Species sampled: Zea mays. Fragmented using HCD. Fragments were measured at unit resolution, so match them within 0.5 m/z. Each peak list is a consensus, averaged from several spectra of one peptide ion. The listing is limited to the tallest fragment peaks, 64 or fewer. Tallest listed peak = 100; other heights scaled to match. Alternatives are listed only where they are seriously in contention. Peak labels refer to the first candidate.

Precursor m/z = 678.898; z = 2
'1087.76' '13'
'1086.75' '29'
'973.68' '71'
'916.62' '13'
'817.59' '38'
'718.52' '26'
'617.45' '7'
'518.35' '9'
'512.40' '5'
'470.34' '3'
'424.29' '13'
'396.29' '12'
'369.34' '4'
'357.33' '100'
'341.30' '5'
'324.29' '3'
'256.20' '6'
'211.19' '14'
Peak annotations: 357.33 y(3), 973.68 y(9), 817.59 y(7), 1086.75 y(10), 718.52 y(6), 1087.76 y(10) iso1, 916.62 y(8), 424.29 b(5)-NH3, 512.40 a(6)
Call: GNVLGVVFDVPIK
Confidence: firm, 99%
Modifications: none; Share of listed intensity explained: 83%; Backbone bonds with an ion: 6 of 12